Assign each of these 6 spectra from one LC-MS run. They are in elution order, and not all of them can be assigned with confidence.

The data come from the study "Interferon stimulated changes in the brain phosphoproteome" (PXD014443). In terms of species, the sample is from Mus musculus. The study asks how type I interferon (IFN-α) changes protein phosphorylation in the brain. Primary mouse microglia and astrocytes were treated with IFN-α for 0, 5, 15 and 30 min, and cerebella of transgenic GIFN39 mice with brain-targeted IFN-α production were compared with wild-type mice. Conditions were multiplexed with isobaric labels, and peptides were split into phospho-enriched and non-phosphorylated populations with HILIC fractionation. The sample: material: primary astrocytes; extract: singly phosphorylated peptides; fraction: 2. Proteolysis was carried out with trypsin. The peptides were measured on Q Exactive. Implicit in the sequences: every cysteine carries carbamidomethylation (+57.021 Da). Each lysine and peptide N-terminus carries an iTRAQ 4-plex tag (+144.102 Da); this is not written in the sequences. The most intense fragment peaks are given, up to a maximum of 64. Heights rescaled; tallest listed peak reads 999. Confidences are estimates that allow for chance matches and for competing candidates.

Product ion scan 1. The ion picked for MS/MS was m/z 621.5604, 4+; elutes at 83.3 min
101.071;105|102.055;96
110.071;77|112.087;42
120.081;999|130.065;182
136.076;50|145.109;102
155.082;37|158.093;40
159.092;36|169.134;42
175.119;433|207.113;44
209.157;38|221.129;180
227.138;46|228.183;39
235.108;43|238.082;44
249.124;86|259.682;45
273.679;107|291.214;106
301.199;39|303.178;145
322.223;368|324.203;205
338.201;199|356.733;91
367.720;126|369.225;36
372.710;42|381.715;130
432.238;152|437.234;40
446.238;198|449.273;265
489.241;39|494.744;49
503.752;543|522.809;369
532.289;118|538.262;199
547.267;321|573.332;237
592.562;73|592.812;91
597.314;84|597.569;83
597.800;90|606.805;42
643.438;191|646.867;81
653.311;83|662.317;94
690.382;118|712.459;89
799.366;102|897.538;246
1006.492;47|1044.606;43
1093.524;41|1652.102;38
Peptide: KEESEDSFTFGQS(+79.97)PVKR
Estimated confidence: very strong, 99%
Next best: n/a
Chemical formula: C97[13C]9H168N26[15N]3O37P | Stretches of unproven order: F8-S13, P14-K16
Explained peaks:
101.071;105 = imm. Q|102.055;96 = imm. E
110.071;77 = n/a|112.087;42 = imm. R-NH3
120.081;999 = imm. F|130.065;182 = n/a
136.076;50 = n/a|145.109;102 = intact tag
155.082;37 = n/a|158.093;40 = y1-NH3
159.092;36 = n/a|169.134;42 = n/a
175.119;433 = y1|207.113;44 = internal-SF-CO
209.157;38 = b1²⁺|221.129;180 = internal-FT-CO
227.138;46 = n/a|228.183;39 = n/a
235.108;43 = internal-SF|238.082;44 = n/a
249.124;86 = internal-FT|259.682;45 = n/a
273.679;107 = b2²⁺|291.214;106 = n/a
301.199;39 = n/a|303.178;145 = n/a
322.223;368 = y4²⁺|324.203;205 = n/a
338.201;199 = b3²⁺|356.733;91 = y5-H3PO4²⁺
367.720;126 = n/a|369.225;36 = n/a
372.710;42 = b4-H2O²⁺|381.715;130 = b4²⁺
432.238;152 = n/a|437.234;40 = b5-H2O²⁺
446.238;198 = b5²⁺|449.273;265 = y7-H3PO4²⁺
489.241;39 = n/a|494.744;49 = b6-H2O²⁺
503.752;543 = b6²⁺|522.809;369 = y8-H3PO4²⁺
532.289;118 = n/a|538.262;199 = b7-H2O²⁺
547.267;321 = b7²⁺|573.332;237 = y9-H3PO4²⁺
592.562;73 = n/a|592.812;91 = n/a
597.314;84 = n/a|597.569;83 = n/a
597.800;90 = n/a|606.805;42 = n/a
643.438;191 = y4|646.867;81 = y10-H3PO4²⁺
653.311;83 = n/a|662.317;94 = b9-H2O²⁺
690.382;118 = y11-H3PO4²⁺|712.459;89 = y5-H3PO4
799.366;102 = n/a|897.538;246 = y7-H3PO4
1006.492;47 = b6|1044.606;43 = y8-H3PO4
1093.524;41 = b7|1652.102;38 = n/a

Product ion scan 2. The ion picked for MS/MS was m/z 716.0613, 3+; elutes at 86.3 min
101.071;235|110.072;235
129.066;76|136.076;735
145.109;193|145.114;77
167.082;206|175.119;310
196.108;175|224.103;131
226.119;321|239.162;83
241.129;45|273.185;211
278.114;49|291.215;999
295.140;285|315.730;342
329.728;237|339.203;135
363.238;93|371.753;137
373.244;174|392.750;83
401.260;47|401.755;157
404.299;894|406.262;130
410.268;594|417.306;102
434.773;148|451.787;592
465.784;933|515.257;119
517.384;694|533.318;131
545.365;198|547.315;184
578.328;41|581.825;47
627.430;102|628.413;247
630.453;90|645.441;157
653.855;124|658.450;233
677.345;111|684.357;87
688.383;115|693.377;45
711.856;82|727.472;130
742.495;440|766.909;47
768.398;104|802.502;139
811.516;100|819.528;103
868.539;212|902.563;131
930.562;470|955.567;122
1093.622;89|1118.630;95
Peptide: KQISGQYSGS(+79.97)PQLLK
Estimated confidence: strong, 95%
Next best: n/a
Chemical formula: C84[13C]9H157N23[15N]3O29P | Stretches of unproven order: S8-S10
Explained peaks:
101.071;235 = imm. Q|110.072;235 = n/a
129.066;76 = n/a|136.076;735 = imm. Y
145.109;193 = intact tag|145.114;77 = n/a
167.082;206 = n/a|175.119;310 = n/a
196.108;175 = n/a|224.103;131 = n/a
226.119;321 = internal-PQ|239.162;83 = n/a
241.129;45 = n/a|273.185;211 = b2²⁺
278.114;49 = n/a|291.215;999 = y1
295.140;285 = n/a|315.730;342 = n/a
329.728;237 = b3²⁺|339.203;135 = internal-PQL
363.238;93 = y5-NH3²⁺|371.753;137 = y5²⁺
373.244;174 = b4²⁺|392.750;83 = b5-H2O²⁺
401.260;47 = n/a|401.755;157 = b5²⁺
404.299;894 = y2|406.262;130 = y6-H3PO4²⁺
410.268;594 = n/a|417.306;102 = b1
434.773;148 = y7-H3PO4²⁺|451.787;592 = n/a
465.784;933 = b6²⁺|515.257;119 = n/a
517.384;694 = y3|533.318;131 = n/a
545.365;198 = b2|547.315;184 = b7²⁺
578.328;41 = n/a|581.825;47 = b8-H2O²⁺
627.430;102 = y4-H2O|628.413;247 = y4-NH3
630.453;90 = a3|645.441;157 = y4
653.855;124 = b10-H3PO4²⁺|658.450;233 = b3
677.345;111 = n/a|684.357;87 = n/a
688.383;115 = n/a|693.377;45 = n/a
711.856;82 = n/a|727.472;130 = b4-H2O
742.495;440 = y5|766.909;47 = n/a
768.398;104 = n/a|802.502;139 = b5
811.516;100 = y6-H3PO4|819.528;103 = n/a
868.539;212 = y7-H3PO4|902.563;131 = a6
930.562;470 = b6|955.567;122 = y8-H3PO4
1093.622;89 = b7|1118.630;95 = y9-H3PO4

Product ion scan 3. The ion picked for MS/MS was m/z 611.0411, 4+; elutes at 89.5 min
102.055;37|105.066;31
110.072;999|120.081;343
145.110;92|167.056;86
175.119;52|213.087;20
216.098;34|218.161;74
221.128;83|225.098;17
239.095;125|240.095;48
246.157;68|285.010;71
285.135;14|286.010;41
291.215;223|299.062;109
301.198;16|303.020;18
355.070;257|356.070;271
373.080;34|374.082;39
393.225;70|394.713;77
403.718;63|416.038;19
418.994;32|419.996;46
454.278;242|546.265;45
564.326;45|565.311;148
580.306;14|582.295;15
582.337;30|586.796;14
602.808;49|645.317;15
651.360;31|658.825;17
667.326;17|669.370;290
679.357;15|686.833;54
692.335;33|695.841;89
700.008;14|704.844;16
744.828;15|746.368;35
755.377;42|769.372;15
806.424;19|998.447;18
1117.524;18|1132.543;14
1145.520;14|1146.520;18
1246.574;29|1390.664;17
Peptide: TFPSDRSSS(+79.97)LEGFHSQYK
Estimated confidence: weak, 45%
Next best: TFPSDRSS(+79.97)SLEGFHSQYK [very weak, 30%]; TFPSDRS(+79.97)SSLEGFHSQYK [very weak, 20%]
The site of the modification is ambiguous.
Explained peaks, assuming the first:
102.055;37 = imm. E|105.066;31 = n/a
110.072;999 = imm. H|120.081;343 = imm. F
145.110;92 = intact tag|167.056;86 = n/a
175.119;52 = n/a|213.087;20 = n/a
216.098;34 = internal-SQ|218.161;74 = a1
221.128;83 = n/a|225.098;17 = internal-HS
239.095;125 = n/a|240.095;48 = n/a
246.157;68 = b1|285.010;71 = n/a
285.135;14 = internal-FH|286.010;41 = n/a
291.215;223 = y1|299.062;109 = n/a
301.198;16 = n/a|303.020;18 = n/a
355.070;257 = n/a|356.070;271 = n/a
373.080;34 = n/a|374.082;39 = n/a
393.225;70 = b2|394.713;77 = y5-H2O²⁺
403.718;63 = y5²⁺|416.038;19 = n/a
418.994;32 = n/a|419.996;46 = n/a
454.278;242 = y2|546.265;45 = b9-H3PO4²⁺
564.326;45 = y3-H2O|565.311;148 = y3-NH3
580.306;14 = n/a|582.295;15 = n/a
582.337;30 = y3|586.796;14 = n/a
602.808;49 = b10-H3PO4²⁺|645.317;15 = n/a
651.360;31 = y4-H2O|658.825;17 = n/a
667.326;17 = b11-H3PO4²⁺|669.370;290 = y4
679.357;15 = n/a|686.833;54 = n/a
692.335;33 = b5|695.841;89 = b12-H3PO4²⁺
700.008;14 = n/a|704.844;16 = n/a
744.828;15 = b12²⁺|746.368;35 = n/a
755.377;42 = n/a|769.372;15 = b13-H3PO4²⁺
806.424;19 = y5|998.447;18 = n/a
1117.524;18 = n/a|1132.543;14 = n/a
1145.520;14 = n/a|1146.520;18 = n/a
1246.574;29 = n/a|1390.664;17 = b12-H3PO4

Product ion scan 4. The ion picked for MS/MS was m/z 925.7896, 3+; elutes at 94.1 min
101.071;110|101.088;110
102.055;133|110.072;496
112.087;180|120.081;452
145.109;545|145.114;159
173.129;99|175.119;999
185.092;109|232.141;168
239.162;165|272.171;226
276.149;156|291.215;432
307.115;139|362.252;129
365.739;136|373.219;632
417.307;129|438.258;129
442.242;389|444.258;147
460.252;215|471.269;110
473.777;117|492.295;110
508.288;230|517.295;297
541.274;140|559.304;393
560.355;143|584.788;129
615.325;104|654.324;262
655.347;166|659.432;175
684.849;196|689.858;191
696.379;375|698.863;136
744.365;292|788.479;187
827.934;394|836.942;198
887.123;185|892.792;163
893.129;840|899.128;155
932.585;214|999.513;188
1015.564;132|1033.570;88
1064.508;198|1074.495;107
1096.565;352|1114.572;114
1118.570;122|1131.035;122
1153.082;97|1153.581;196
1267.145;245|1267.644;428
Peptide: KLEESASFESLSPSSRPDS(+79.97)PTR
Estimated confidence: very strong, 98%
Next best: n/a
Chemical formula: C109[13C]6H188N31[15N]2O44P | Stretches of unproven order: L2-E3, F8-E9, L11-D18, P20-T21
Explained peaks:
101.071;110 = n/a|101.088;110 = n/a
102.055;133 = imm. E|110.072;496 = n/a
112.087;180 = imm. R-NH3|120.081;452 = imm. F
145.109;545 = intact tag|145.114;159 = n/a
173.129;99 = n/a|175.119;999 = y1
185.092;109 = internal-SP|232.141;168 = n/a
239.162;165 = n/a|272.171;226 = n/a
276.149;156 = n/a|291.215;432 = n/a
307.115;139 = n/a|362.252;129 = n/a
365.739;136 = n/a|373.219;632 = y3
417.307;129 = b1|438.258;129 = b5²⁺
442.242;389 = y4-H3PO4|444.258;147 = n/a
460.252;215 = n/a|471.269;110 = n/a
473.777;117 = b6²⁺|492.295;110 = n/a
508.288;230 = b7-H2O²⁺|517.295;297 = b7²⁺
541.274;140 = y10-H3PO4²⁺|559.304;393 = n/a
560.355;143 = n/a|584.788;129 = y11-H3PO4²⁺
615.325;104 = n/a|654.324;262 = y6-H3PO4
655.347;166 = b9²⁺|659.432;175 = b3
684.849;196 = y13-H3PO4²⁺|689.858;191 = b10-H2O²⁺
696.379;375 = n/a|698.863;136 = b10²⁺
744.365;292 = n/a|788.479;187 = b4
827.934;394 = n/a|836.942;198 = n/a
887.123;185 = n/a|892.792;163 = n/a
893.129;840 = precursor-H3PO4³⁺|899.128;155 = n/a
932.585;214 = n/a|999.513;188 = n/a
1015.564;132 = b7-H2O|1033.570;88 = b7
1064.508;198 = n/a|1074.495;107 = y20-H3PO4²⁺
1096.565;352 = n/a|1114.572;114 = n/a
1118.570;122 = b18²⁺|1131.035;122 = y21-H3PO4²⁺
1153.082;97 = b19-H3PO4²⁺|1153.581;196 = b19-H3PO4²⁺ isotope
1267.145;245 = n/a|1267.644;428 = n/a

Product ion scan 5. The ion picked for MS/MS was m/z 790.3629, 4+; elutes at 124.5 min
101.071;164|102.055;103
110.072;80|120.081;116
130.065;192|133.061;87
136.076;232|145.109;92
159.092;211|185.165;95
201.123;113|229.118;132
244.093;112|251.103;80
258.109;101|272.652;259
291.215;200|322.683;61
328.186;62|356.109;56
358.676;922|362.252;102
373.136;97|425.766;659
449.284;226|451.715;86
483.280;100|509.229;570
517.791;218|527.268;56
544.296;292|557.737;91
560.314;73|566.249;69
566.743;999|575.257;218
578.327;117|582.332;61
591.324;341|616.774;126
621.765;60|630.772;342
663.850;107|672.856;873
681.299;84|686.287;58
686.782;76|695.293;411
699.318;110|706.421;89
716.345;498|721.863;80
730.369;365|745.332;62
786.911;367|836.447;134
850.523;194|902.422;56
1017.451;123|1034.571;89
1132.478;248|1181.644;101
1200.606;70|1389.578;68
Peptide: GRADGDWDDQEVLDYFS(+79.97)DKESAK
Estimated confidence: very strong, 99%
Next best: n/a
Chemical formula: C125[13C]9H201N33[15N]3O50P | Stretches of unproven order: G1-D4, G5-D6, V12-S17
Explained peaks:
101.071;164 = imm. Q|102.055;103 = imm. E
110.072;80 = n/a|120.081;116 = imm. F
130.065;192 = n/a|133.061;87 = n/a
136.076;232 = imm. Y|145.109;92 = intact tag
159.092;211 = imm. W|185.165;95 = n/a
201.123;113 = internal-EV-CO|229.118;132 = internal-EV
244.093;112 = internal-DQ|251.103;80 = n/a
258.109;101 = internal-QE|272.652;259 = b4²⁺
291.215;200 = y1|322.683;61 = n/a
328.186;62 = internal-VLD|356.109;56 = n/a
358.676;922 = b6²⁺|362.252;102 = y2
373.136;97 = internal-DQE|425.766;659 = y5²⁺
449.284;226 = y3|451.715;86 = b7²⁺
483.280;100 = y6²⁺|509.229;570 = b8²⁺
517.791;218 = y7-H3PO4²⁺|527.268;56 = b4-NH3
544.296;292 = b4|557.737;91 = b9-H2O²⁺
560.314;73 = y4-H2O|566.249;69 = n/a
566.743;999 = b9²⁺|575.257;218 = n/a
578.327;117 = y4|582.332;61 = n/a
591.324;341 = y8-H3PO4²⁺|616.774;126 = n/a
621.765;60 = b10-H2O²⁺|630.772;342 = b10²⁺
663.850;107 = n/a|672.856;873 = y9-H3PO4²⁺
681.299;84 = n/a|686.287;58 = b11-H2O²⁺
686.782;76 = b11-NH3²⁺|695.293;411 = b11²⁺
699.318;110 = b6-NH3|706.421;89 = n/a
716.345;498 = b6|721.863;80 = n/a
730.369;365 = y10-H3PO4²⁺|745.332;62 = n/a
786.911;367 = y11-H3PO4²⁺|836.447;134 = y12-H3PO4²⁺
850.523;194 = y5|902.422;56 = b7
1017.451;123 = b8|1034.571;89 = y7-H3PO4
1132.478;248 = b9|1181.644;101 = y8-H3PO4
1200.606;70 = n/a|1389.578;68 = b11

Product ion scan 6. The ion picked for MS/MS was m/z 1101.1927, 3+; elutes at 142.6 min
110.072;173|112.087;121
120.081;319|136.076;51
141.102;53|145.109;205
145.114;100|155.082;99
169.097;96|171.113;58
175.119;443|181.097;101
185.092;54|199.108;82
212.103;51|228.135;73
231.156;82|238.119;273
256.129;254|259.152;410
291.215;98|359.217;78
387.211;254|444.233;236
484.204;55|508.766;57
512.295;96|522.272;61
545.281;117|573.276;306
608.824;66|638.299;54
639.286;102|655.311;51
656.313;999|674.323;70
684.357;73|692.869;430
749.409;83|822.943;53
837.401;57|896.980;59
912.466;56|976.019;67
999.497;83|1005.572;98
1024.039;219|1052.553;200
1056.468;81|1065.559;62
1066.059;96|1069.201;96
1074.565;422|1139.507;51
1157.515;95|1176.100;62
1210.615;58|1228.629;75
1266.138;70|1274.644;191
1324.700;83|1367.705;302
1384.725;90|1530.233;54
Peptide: NQGET(+79.97)PTSDTPGTFFLPASLSANNTPTRR
Estimated confidence: strong, 90%
Next best: n/a
Chemical formula: C135[13C]3H218N40[15N]O51P | Stretches of unproven order: P6-D9, P11-F14, P17-A18, S19-L20, S21-R28
Explained peaks:
110.072;173 = n/a|112.087;121 = imm. R-NH3
120.081;319 = imm. F|136.076;51 = n/a
141.102;53 = internal-PA-CO|145.109;205 = intact tag
145.114;100 = n/a|155.082;99 = internal-PG
169.097;96 = internal-PA|171.113;58 = internal-PT-CO
175.119;443 = y1|181.097;101 = internal-PT-H2O
185.092;54 = n/a|199.108;82 = internal-PT
212.103;51 = n/a|228.135;73 = n/a
231.156;82 = a1|238.119;273 = internal-TPG-H2O
256.129;254 = internal-TPG|259.152;410 = b1
291.215;98 = n/a|359.217;78 = a2
387.211;254 = b2|444.233;236 = b3
484.204;55 = n/a|508.766;57 = y9²⁺
512.295;96 = y4-NH3|522.272;61 = n/a
545.281;117 = a4|573.276;306 = b4
608.824;66 = y11²⁺|638.299;54 = n/a
639.286;102 = n/a|655.311;51 = n/a
656.313;999 = b5-H3PO4|674.323;70 = n/a
684.357;73 = y13-NH3²⁺|692.869;430 = y13²⁺
749.409;83 = y14²⁺|822.943;53 = y15²⁺
837.401;57 = n/a|896.980;59 = n/a
912.466;56 = y8-NH3|976.019;67 = n/a
999.497;83 = y9-NH3|1005.572;98 = n/a
1024.039;219 = y19²⁺|1052.553;200 = n/a
1056.468;81 = b9-H3PO4|1065.559;62 = y20-H2O²⁺
1066.059;96 = y20-NH3²⁺|1069.201;96 = n/a
1074.565;422 = y20²⁺|1139.507;51 = n/a
1157.515;95 = b10-H3PO4|1176.100;62 = n/a
1210.615;58 = n/a|1228.629;75 = n/a
1266.138;70 = y24-NH3²⁺|1274.644;191 = y24²⁺
1324.700;83 = n/a|1367.705;302 = y13-NH3
1384.725;90 = y13|1530.233;54 = n/a